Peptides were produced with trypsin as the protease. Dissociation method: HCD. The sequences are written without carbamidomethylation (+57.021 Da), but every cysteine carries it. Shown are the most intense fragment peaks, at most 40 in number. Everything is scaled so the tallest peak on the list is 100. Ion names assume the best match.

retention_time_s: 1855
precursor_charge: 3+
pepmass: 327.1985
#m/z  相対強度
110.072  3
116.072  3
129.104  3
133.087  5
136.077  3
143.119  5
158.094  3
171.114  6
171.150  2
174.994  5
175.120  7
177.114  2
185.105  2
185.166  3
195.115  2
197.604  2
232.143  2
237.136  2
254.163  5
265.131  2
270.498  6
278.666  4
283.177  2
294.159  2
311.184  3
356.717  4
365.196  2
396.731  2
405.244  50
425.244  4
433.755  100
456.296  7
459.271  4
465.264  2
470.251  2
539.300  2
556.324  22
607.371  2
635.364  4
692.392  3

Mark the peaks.
| m/z | ion |
|---|---|
| 175.120 | y1 |
| 232.143 | y2 |
| 459.271 | y5 |
| 556.324 | y6 |
| 278.666 | y6++ |
| 356.717 | y7++ |
| 405.244 | y8++ |
| 270.498 | y8+++ |
| 433.755 | y9++ |
| 171.114 | b2 |
| 635.364 | b7 |
| 158.094 | y1-NH3 |
| 539.300 | y6-NH3 |
| 396.731 | y8-NH3++ |
| 425.244 | y9-NH3++ |
| 143.119 | a2 |
| 607.371 | a7 |
| 254.163 | int(PR) |
| 311.184 | int(GPR) |
| 465.264 | int(PRPGG) |

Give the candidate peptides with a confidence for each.
LGPRPGGLGR (confidence 99%)